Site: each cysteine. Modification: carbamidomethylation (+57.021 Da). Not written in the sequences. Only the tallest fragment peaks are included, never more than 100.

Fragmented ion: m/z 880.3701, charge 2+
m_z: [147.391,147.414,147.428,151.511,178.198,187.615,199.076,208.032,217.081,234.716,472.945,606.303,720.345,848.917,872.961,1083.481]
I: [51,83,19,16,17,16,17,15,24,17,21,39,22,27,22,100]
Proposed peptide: SEMSNQSFENPYGNR
Estimated probability: 90%
Modified residues: none
Elemental formula: C72H106N22O28S
Mass error: -0.6 ppm
Bonds covered: 4 of 14
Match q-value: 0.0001
From protein: Tight junction protein ZO-1-like isoform X1 (LOC113499368, A0A7E5W4N3)
Residues: 1605-1619
Protein's organism: Trichoplusia ni
Residues the ladder does not order: S1-E2, M3-Q6, S7-E9, P11-R15
Peak assignments:
217.08 b2
606.30 y5
720.35 y6
1083.48 y9

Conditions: The study covers Spodoptera frugiperda and Trichoplusia ni. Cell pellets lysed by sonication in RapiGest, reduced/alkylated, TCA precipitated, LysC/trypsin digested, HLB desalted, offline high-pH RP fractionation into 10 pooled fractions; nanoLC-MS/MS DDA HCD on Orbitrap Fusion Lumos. Sample details: strain: High Five; material: cells; extract: tryptic peptides, high pH reversed-phase prefractionated; method: MaxQuant Andromeda peak list, HCD FTMS. The enzyme used for digestion was trypsin. The software merged each recognised isotope cluster into one peak at charge 1.